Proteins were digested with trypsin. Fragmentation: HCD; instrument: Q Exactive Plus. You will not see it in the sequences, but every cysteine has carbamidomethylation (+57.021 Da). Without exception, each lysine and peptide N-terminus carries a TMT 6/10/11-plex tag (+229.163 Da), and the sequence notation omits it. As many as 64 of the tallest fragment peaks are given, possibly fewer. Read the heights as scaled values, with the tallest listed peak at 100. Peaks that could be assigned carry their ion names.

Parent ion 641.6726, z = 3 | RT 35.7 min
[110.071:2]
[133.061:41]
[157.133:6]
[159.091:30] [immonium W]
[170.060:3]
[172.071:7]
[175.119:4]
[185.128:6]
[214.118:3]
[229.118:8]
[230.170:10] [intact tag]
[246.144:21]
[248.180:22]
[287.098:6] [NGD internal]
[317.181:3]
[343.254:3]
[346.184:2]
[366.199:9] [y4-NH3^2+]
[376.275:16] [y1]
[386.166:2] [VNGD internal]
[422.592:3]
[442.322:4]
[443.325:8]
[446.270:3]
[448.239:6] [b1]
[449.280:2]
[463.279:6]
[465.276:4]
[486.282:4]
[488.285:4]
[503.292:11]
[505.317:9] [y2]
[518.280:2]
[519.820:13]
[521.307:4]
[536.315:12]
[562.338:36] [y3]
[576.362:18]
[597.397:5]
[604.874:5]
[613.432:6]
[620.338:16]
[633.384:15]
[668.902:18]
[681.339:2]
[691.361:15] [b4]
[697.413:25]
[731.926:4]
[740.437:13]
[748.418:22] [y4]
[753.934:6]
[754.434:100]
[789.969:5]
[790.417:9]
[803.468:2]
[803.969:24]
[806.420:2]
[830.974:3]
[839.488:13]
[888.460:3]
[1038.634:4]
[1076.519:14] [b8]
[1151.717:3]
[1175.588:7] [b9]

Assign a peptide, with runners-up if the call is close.
W[Dioxidation]TAAVNGDVWGEK, probability 90%

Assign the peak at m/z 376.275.
The ion y1 gives the peak at m/z 376.275; it corresponds to the last residue (K), charge 1+.